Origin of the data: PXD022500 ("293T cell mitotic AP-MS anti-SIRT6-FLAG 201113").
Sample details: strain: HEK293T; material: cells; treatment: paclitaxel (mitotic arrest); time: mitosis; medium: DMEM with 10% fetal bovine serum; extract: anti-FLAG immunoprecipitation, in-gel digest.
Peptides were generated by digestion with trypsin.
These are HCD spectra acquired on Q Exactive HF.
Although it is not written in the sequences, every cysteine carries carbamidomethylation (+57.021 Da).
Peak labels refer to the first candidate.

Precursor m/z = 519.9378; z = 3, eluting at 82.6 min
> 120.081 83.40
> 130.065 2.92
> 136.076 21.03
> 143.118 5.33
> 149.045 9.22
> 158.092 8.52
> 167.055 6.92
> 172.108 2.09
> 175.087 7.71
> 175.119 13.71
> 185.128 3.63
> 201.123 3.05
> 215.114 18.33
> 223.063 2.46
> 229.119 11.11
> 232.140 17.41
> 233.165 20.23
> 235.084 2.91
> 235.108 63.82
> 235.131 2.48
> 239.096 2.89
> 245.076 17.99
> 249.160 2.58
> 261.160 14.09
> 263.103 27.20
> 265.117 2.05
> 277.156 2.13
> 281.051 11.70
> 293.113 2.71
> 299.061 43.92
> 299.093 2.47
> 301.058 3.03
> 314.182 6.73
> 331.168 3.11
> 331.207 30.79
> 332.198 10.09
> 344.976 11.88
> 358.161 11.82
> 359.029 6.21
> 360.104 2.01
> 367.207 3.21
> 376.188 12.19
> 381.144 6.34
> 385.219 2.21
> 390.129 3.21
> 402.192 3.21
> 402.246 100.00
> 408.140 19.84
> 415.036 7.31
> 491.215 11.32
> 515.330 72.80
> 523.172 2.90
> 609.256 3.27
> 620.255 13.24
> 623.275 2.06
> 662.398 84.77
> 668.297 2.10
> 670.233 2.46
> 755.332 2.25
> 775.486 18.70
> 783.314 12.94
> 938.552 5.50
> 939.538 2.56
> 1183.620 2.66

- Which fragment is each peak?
  175.119 y_1 +R; 232.140 y_2 +G; 331.207 y_3 +V; 402.246 y_4 +A; 515.330 y_5 +L; 662.398 y_6 +F; 775.486 y_7 +I; 938.552 y_8 +Y; 263.103 b_2 +DF; 376.188 b_3 +L; 491.215 b_4 +D; 620.255 b_5 +E; 783.314 b_6 +Y; 158.092 y_1-NH3; 215.114 y_2-NH3; 314.182 y_3-NH3; 385.219 y_4-NH3; 235.108 a_2; 185.128 LA internal; 201.123 LD-CO internal; 229.119 LD internal; 233.165 FL-CO internal; 245.076 DE internal; 249.160 YI-CO internal; 261.160 FL internal; 265.117 EY-CO internal; 277.156 YI internal; 293.113 EY internal; 332.198 FLA internal; 358.161 LDE internal; 390.129 DEY-H2O internal; 408.140 DEY internal; 120.081 immonium F; 136.076 immonium Y

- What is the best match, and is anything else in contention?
  DFLDEYIFLAVGR
How sure: 0.99
Next best: n/a